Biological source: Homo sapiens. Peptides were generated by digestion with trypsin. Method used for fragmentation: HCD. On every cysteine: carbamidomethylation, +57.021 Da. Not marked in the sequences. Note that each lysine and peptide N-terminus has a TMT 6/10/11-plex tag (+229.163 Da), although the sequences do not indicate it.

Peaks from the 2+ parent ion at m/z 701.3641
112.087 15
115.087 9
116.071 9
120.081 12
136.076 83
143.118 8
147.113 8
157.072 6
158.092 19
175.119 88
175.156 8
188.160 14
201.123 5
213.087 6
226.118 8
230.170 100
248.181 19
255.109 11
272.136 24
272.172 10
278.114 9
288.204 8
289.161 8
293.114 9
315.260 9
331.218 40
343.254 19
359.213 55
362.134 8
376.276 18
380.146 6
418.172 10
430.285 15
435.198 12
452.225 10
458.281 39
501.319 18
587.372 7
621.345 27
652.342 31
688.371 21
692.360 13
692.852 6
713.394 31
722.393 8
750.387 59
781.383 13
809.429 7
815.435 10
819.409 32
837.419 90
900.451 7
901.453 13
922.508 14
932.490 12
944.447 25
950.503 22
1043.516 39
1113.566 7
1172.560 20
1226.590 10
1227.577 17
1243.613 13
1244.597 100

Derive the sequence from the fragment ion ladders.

For precursor m/z 701.3641 and charge 2+: neutral mass 1400.714 Da.

The y ions, taken from the C-terminus, build up from water plus a proton (19.018):
y1 175.119: +156.101 = R
y2 289.161: +114.042 = N
y3 452.225: +163.064 = Y
y5 652.342: +200.117 = possibly L/I + S, or T + V (order not shown)
y6 781.383: +129.041 = E
y7 944.447: +163.064 = Y
y8 1043.516: +99.069 = V
End of the y ladder to MH+: 358.20 = E with the terminal +229.16

b ions: N-terminus first, starting mass one proton (1.007):
b1 359.213: +358.206 = E with the terminal +229.16
b2 458.281: +99.068 = V
b3 621.345: +163.064 = Y
b4 750.387: +129.042 = E
b5 837.419: +87.032 = S
b6 950.503: +113.084 = L/I
b7 1113.566: +163.063 = Y
What is left from the last b ion to MH+ less water: 270.14 = possibly N + R (order not shown)

The match is EVYESIYNR (calculated mass 1400.714 Da). Note that the steps do not separate L from I.

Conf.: 99%
Identified fragments: 112.087 -> Imm-R-NH3; 136.076 -> Imm-Y; 158.092 -> y(1)-NH3; 175.119 -> y(1); 201.123 -> int SI; 230.170 -> tag ion; 272.136 -> y(2)-NH3; 278.114 -> int YN; 289.161 -> y(2); 293.114 -> int YE; 331.218 -> a(1); 359.213 -> b(1); 362.134 -> int YES-H2O; 380.146 -> int YES; 430.285 -> a(2); 435.198 -> y(3)-NH3; 452.225 -> y(3); 458.281 -> b(2); 621.345 -> b(3); 652.342 -> y(5); 692.360 -> parent-H2O++; 692.852 -> parent-NH3++; 722.393 -> a(4); 750.387 -> b(4); 781.383 -> y(6); 809.429 -> a(5); 819.409 -> b(5)-H2O; 837.419 -> b(5); 922.508 -> a(6); 932.490 -> b(6)-H2O; 944.447 -> y(7); 950.503 -> b(6); 1043.516 -> y(8); 1113.566 -> b(7)